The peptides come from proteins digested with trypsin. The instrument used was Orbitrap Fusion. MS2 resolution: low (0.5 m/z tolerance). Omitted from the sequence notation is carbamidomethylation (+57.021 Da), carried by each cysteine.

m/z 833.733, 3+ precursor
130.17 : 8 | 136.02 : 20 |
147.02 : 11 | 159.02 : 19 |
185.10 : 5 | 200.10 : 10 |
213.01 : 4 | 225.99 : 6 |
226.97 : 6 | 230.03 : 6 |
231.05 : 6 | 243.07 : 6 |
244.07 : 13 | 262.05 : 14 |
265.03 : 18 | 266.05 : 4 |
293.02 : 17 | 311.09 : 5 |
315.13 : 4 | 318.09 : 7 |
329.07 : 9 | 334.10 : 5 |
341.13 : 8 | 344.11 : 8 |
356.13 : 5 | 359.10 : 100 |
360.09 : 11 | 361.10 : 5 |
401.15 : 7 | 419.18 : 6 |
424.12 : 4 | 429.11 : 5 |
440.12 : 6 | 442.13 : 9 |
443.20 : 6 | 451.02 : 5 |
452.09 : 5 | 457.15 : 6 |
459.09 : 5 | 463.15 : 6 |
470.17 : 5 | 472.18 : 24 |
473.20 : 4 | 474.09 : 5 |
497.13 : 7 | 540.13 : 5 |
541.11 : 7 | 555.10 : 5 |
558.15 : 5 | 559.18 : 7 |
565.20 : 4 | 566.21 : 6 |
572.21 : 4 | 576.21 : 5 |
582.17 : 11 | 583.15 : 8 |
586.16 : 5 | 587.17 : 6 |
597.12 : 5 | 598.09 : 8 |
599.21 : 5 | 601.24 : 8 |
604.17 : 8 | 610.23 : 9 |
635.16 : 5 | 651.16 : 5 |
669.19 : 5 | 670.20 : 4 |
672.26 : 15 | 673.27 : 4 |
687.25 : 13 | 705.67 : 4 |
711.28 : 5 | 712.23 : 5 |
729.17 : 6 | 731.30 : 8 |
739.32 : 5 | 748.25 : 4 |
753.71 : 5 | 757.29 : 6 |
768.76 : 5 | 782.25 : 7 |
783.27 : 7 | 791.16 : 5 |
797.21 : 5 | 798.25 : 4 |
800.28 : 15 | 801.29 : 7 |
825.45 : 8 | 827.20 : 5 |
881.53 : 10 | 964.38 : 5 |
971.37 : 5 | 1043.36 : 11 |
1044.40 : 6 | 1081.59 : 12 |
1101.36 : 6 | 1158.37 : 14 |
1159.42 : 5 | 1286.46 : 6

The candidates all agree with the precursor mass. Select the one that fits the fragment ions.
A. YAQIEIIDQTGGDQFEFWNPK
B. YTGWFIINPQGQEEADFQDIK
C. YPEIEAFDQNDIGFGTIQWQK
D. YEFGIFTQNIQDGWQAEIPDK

Candidate D: YEFGIFTQNIQDGWQAEIPDK.

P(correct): 0.99
Identified fragments:
m/z 359.10: y3
m/z 472.18: y4
m/z 136.02: imm Y
m/z 159.02: imm W
m/z 265.03: a2
m/z 293.02: b2
m/z 672.26: y6
m/z 800.28: y7
m/z 262.05: y2
m/z 1158.37: y10
m/z 244.07: y2-H2O
m/z 582.17: a5
m/z 1043.36: y9
m/z 147.02: y1
m/z 360.09: y3 M+1
m/z 610.23: b5
m/z 341.13: y3-H2O
m/z 601.24: y5
m/z 801.29: y7 M+1
m/z 783.27: y7-NH3
m/z 497.13: b4
m/z 440.12: b3
m/z 1044.40: y9 M+1
m/z 1286.46: y11
m/z 473.20: y4 M+1
m/z 673.27: y6 M+1